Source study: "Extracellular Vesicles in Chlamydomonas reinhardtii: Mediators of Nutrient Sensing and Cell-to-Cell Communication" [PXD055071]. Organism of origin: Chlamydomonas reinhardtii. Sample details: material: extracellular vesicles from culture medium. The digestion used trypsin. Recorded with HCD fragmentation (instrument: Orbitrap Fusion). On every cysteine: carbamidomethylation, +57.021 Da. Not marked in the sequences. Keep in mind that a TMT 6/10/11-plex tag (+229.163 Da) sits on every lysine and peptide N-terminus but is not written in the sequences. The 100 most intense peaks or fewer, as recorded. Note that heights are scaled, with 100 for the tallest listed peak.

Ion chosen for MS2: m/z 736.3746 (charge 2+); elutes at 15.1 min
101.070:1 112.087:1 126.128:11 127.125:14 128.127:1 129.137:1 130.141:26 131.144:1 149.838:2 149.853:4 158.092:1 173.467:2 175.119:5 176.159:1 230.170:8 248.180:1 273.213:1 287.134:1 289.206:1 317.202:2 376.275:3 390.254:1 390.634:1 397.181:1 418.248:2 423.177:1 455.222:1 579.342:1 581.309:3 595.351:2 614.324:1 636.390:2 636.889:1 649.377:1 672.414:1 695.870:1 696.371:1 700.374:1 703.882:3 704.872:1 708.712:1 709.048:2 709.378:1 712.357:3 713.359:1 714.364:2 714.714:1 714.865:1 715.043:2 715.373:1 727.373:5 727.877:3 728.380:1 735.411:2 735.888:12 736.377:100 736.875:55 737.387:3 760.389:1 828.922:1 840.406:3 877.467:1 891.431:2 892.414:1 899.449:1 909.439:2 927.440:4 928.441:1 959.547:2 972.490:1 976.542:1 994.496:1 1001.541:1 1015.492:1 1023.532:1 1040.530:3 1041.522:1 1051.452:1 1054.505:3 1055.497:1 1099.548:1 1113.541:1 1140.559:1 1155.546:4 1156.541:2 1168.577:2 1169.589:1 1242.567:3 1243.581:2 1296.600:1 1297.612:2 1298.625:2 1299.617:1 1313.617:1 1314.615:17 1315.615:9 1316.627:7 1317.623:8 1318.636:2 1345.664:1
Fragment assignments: 175.119 [y1], 760.389 [y6], 891.431 [y7], 1054.505 [y8], 1155.546 [y9], 317.202 [b1], 418.248 [b2], 581.309 [b3], 712.357 [b4], 840.406 [b5], 927.440 [b6], 1040.530 [b7], 1168.577 [b8], 1297.612 [b9], 158.092 [y1-NH3], 287.134 [y2-NH3], 614.324 [y5-H2O], 909.439 [b6-H2O], 289.206 [a1], 390.254 [a2], 899.449 [a6], 727.373 [parent-H2O++], 101.070 [imm Q], 112.087 [imm R-NH3], 230.170 [intact tag], 126.128 [reporter], 127.125 [reporter], 128.127 [reporter], 129.137 [reporter], 130.141 [reporter], 131.144 [reporter], 713.359 [b4 13C], 727.877 [parent-H2O++ 13C], 728.380 [parent-H2O++ 13C2], 928.441 [b6 13C], 1156.541 [y9 13C], 1169.589 [b8 13C], 1298.625 [b9 13C]
What it could be:
#1 STYMQSLQER - 99%
PTMs: only the fixed ones
Formula: C59[13C]4H103N16[15N]O21S
Theoretical neutral mass: 1470.7340 Da
Precursor mass error: +0.5 ppm
Bonds covered: 9 of 9
Species: Chlamydomonas reinhardtii
Neutral mass: 1470.735 Da
Residues whose order the peaks leave open: none